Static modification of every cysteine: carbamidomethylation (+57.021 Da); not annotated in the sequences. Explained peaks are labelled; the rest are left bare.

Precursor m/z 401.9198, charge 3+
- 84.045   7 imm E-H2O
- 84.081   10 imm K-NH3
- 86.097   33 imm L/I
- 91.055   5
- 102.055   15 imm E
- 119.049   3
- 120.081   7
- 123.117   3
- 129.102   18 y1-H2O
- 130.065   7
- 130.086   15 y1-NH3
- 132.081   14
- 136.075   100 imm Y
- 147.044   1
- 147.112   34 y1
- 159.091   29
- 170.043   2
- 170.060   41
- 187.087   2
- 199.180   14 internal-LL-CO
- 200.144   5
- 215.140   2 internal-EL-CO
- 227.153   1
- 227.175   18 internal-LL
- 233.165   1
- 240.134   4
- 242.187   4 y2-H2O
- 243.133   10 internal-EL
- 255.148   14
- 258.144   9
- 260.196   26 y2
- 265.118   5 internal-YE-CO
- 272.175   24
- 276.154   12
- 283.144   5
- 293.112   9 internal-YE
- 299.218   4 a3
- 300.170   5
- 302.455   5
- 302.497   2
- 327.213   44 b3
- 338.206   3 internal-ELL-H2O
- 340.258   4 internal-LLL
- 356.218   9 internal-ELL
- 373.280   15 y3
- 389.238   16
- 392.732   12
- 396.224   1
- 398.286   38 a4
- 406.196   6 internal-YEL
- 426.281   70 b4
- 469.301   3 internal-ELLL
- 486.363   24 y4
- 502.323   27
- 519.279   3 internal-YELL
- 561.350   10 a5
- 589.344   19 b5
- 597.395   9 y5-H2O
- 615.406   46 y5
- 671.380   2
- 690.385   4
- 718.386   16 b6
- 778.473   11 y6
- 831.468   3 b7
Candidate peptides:
  RLGVYELLLK	0.99
Molecular formula: C57H98N14O14; Monoisotopic mass: 1202.7387 Da; Cleavages seen: 7 of 9; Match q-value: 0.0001; Protein match: Inter-alpha-trypsin inhibitor heavy chain H4 (ITIH4, Q14624); Protein positions: 153-162; Protein's organism: Homo sapiens; Measured neutral mass: 1202.738 Da; Residues whose order the peaks leave open: R1-G3

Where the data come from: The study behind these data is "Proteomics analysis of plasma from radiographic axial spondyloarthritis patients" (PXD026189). This sample is of Homo sapiens origin. The sample: material: depleted plasma; time: baseline; treatment: none (pre-treatment); clinical group: axial spondyloarthritis, non-responder. The peptides come from proteins digested with trypsin. Spectrometer: Q Exactive HF.